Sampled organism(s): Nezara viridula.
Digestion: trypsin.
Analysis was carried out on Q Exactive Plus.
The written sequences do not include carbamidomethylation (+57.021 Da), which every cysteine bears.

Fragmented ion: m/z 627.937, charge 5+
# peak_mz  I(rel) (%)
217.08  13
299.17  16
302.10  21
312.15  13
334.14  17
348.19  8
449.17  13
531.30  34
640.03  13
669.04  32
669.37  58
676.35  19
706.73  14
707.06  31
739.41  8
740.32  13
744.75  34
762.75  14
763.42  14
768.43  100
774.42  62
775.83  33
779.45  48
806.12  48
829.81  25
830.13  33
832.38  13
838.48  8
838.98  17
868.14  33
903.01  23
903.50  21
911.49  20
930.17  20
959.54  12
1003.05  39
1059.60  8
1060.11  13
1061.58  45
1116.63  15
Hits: {"SIFGEDALANLSIEKPFNKPNAPVTGHIR": "high, 99%"}
Modified residues: none; Molecular formula: C141H223N39O42; Matched intensity: 77%; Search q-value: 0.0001; Protein's organism: Nezara viridula; Precursor neutral mass: 3134.649 Da; Residues the ladder does not order: S1-F3, G4-E5, P16-K19, P20-A22, P23-R29
Explained peaks: 299.17 is internal-LAN | 302.10 is internal-GED | 334.14 is internal-FGE | 348.19 is b3 | 449.17 is internal-FGED | 531.30 is y10^2 | 640.03 is y17^3 | 669.04 is y18^3 | 669.37 is y18^3+i | 706.73 is y19^3 | 707.06 is y19^3+i | 744.75 is y20^3 | 768.43 is y21^3 | 774.42 is y14^2 | 779.45 is y7 | 806.12 is y22^3 | 829.81 is y23^3 | 838.48 is y15^2 | 868.14 is y24^3 | 903.01 is y16^2 | 930.17 is y26^3 | 959.54 is y17^2 | 1003.05 is y18^2 | 1059.60 is y19^2 | 1060.11 is y19^2+i | 1061.58 is y10 | 1116.63 is y20^2